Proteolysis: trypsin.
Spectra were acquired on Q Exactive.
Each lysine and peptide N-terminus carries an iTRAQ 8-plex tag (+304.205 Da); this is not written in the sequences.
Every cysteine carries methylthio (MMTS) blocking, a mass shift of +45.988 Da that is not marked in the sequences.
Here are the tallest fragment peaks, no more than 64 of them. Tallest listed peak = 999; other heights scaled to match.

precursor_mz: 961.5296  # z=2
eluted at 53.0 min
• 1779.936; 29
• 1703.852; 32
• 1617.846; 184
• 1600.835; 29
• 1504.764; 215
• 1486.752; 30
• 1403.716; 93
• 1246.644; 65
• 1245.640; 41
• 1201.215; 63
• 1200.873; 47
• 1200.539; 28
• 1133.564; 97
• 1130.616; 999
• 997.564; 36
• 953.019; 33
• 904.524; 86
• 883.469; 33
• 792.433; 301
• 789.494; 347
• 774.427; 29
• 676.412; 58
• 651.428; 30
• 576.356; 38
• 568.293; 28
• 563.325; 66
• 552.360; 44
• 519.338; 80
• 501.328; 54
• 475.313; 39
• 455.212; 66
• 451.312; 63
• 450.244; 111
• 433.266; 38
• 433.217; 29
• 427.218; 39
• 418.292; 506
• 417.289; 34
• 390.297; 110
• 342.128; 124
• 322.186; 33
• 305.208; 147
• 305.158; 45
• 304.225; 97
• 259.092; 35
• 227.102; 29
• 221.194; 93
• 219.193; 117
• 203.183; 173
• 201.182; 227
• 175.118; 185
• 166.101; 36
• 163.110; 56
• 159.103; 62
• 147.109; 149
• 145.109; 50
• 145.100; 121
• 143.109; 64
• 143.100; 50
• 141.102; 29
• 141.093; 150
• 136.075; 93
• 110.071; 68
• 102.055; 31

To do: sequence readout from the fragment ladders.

For precursor m/z 961.5296 and charge 2+: neutral mass 1921.045 Da.

Starting from water plus a proton (19.018), the y series reads from the C-terminus:
y1 175.118: +156.100 = R
y2 322.186: +147.068 = F
y 450.244: +128.058 = possibly Q, or A + G (order not shown)
y 563.325: +113.081 = L/I
y 676.412: +113.087 = L/I
y 789.494: +113.082 = L/I
y 904.524: +115.030 = D
y 1130.616: +226.092 = possibly E + P (order not shown)
y 1245.640: +115.024 = D
y 1403.716: +158.076 = possibly A + S, or G + T (order not shown)
y 1504.764: +101.048 = T
From the last y ion to the intact peptide (MH+): 417.29 = L/I with the terminal +304.21

b series | from N-terminus | start H+ (1.007):
b1 418.292: +417.285 = L/I with the terminal +304.21
b2 519.338: +101.046 = T
b3 576.356: +57.018 = G
b5 792.433: +216.077 = possibly D + T, or E + S (order not shown)
b 1133.564: +341.131 = a stretch that the mass alone does not identify
b 1246.644: +113.080 = L/I

Between the cleavages of b 576.356 and y 1245.640, by the precursor mass: 101.06 = T

What the steps support is LTGTD<gap 226.092>DLLL<gap 128.058>FR; they leave the rest open. Read L as L or I.

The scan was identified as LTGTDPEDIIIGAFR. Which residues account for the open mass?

PE weighs 226.095, for the gap of 226.092.
GA weighs 128.059, for the gap of 128.058.
Whole peptide: calculated 1921.046 Da, measured 1921.045.

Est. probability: 0.99
Marked peaks:
| m/z | ion |
|---|---|
| 102.055 | immonium E |
| 175.118 | y1 |
| 227.102 | int. PE |
| 305.158 | y2-NH3 |
| 322.186 | y2 |
| 342.128 | int. DPE |
| 390.297 | a1 |
| 418.292 | b1 |
| 433.217 | y4-NH3 |
| 450.244 | y4 |
| 455.212 | int. PEDI |
| 501.328 | b2-H2O |
| 519.338 | b2 |
| 563.325 | y5 |
| 568.293 | int. PEDII |
| 576.356 | b3 |
| 676.412 | y6 |
| 774.427 | b5-H2O |
| 789.494 | y7 |
| 792.433 | b5 |
| 904.524 | y8 |
| 953.019 | p-NH3++ |
| 1130.616 | y10 |
| 1133.564 | b8 |
| 1245.640 | y11 |
| 1246.644 | b9 |
| 1403.716 | y13 |
| 1486.752 | y14-H2O |
| 1504.764 | y14 |